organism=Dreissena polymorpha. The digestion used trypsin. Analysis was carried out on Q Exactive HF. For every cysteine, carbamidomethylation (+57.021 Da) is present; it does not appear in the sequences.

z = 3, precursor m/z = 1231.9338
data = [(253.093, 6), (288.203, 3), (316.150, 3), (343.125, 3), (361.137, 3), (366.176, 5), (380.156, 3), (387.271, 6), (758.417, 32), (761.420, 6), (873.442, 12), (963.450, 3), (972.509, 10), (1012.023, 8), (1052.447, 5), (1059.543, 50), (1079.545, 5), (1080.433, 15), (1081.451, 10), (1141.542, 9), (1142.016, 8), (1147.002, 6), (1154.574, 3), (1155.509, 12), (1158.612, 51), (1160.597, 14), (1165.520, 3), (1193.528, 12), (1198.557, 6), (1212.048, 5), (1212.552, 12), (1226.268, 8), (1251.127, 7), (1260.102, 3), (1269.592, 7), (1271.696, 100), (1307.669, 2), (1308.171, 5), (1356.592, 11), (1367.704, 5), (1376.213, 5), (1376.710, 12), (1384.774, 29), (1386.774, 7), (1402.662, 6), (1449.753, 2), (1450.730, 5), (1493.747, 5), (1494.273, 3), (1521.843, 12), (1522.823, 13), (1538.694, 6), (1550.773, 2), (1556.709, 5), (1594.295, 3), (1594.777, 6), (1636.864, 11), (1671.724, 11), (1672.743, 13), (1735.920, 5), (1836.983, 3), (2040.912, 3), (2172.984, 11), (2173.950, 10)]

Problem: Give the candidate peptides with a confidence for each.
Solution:
1) TDGSFSNSFHLYSLDWTVDHIIVSVDNQEVLR	high, 99%

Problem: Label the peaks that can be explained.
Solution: 288.203: y2; 387.271: y3; 758.417: y6; 873.442: y7; 972.509: y8; 1059.543: y9; 1158.612: y10; 1271.696: y11; 1384.774: y12; 1521.843: y13; 761.420: y13^2; 1636.864: y14; 1735.920: y15; 1836.983: y16; 1012.023: y17^2; 1251.127: y21^2; 1307.669: y22^2; 1376.213: y23^2; 1449.753: y24^2; 361.137: b4; 1080.433: b10; 1193.528: b11; 1356.592: b12; 1556.709: b14; 1671.724: b15; 2172.984: b19; 1155.509: b20^2; 1212.048: b21^2; 1160.597: y20-H2O^2; 1367.704: y23-NH3^2; 343.125: b4-H2O; 1538.694: b14-H2O; 2040.912: b18-NH3; 1147.002: b20-NH3^2; 1260.102: b22-NH3^2; 1402.662: b25-NH3^2; 1052.447: a10; 1165.520: a11; 1226.268: p-NH3^3; 253.093: internal DH; 316.150: internal SLD; 366.176: internal DHI; 1212.552: b21^2+i; 1308.171: y22^2+i; 1376.710: y23^2+i

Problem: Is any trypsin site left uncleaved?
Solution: There are none.